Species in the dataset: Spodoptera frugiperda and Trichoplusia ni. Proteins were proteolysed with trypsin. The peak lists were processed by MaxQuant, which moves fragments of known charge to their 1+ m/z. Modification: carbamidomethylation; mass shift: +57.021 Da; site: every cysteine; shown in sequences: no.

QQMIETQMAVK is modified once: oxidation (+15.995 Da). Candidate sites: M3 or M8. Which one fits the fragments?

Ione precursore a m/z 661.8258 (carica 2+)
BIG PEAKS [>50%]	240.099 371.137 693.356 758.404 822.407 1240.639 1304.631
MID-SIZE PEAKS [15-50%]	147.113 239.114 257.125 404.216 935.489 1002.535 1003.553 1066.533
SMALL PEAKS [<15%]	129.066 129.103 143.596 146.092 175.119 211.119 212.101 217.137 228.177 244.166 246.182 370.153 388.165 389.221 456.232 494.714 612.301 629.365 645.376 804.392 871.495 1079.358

y6 at 693.356, y7 at 822.407 and y8 at 935.489 can be matched with the modification on M8, but not with it on M3. The modified site is M8, giving QQMIETQM(+15.99)AVK.

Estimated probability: 99%
What each peak is: 129.103 y1-H2O | 147.113 y1 | 239.114 b2-H2O | 240.099 b2-NH3 | 246.182 y2 | 257.125 b2 | 370.153 b3-H2O | 371.137 b3-NH3 | 388.165 b3 | 629.365 y6-CH4SO | 693.356 y6 | 758.404 y7-CH4SO | 804.392 y7-H2O | 822.407 y7 | 871.495 y8-CH4SO | 935.489 y8 | 1002.535 y9-CH4SO | 1066.533 y9